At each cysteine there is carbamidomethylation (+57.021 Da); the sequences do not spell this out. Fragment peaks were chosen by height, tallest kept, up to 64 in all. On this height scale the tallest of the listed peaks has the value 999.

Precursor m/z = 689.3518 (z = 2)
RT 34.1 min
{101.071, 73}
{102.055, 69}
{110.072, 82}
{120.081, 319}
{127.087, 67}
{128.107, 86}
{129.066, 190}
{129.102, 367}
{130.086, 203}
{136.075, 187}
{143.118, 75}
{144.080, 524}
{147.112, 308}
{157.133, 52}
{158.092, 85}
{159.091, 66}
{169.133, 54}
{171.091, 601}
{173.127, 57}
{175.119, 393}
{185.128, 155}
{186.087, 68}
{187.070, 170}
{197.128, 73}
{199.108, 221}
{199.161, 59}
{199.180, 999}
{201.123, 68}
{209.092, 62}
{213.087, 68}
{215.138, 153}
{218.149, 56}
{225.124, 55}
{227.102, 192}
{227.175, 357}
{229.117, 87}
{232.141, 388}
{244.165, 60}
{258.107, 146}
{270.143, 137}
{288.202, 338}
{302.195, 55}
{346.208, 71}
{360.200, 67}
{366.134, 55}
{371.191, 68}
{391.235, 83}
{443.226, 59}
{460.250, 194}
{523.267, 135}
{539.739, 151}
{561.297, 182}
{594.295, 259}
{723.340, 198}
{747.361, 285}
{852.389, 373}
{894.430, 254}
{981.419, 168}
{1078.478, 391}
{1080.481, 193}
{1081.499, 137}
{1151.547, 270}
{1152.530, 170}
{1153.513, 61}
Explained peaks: 147.112 = y1, 218.149 = y2, 346.208 = y4, 460.250 = y5, 561.297 = y6, 747.361 = y8, 894.430 = y9, 227.175 = b2, 129.102 = y1-H2O, 130.086 = y1-NH3, 201.123 = y2-NH3, 443.226 = y5-NH3, 199.180 = a2, 258.107 = int. AGE, 371.191 = int. IAGE, 102.055 = immonium E, 120.081 = immonium F
Possible peptides:
* LIAGEFGETNGAAK [0.99]
Modifications: none
Monoisotopic mass: 1376.6936 Da
Explained intensity: 34%
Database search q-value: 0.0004
Protein's organism: Phaeodactylum tricornutum
Order not shown by the fragments: A3-E5, G7-E8, G11-A12

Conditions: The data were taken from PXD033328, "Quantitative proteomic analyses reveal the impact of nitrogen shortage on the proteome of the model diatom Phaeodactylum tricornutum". The sample material stems from Phaeodactylum tricornutum. enzyme=trypsin. Recorded with HCD fragmentation (instrument: Q Exactive HF).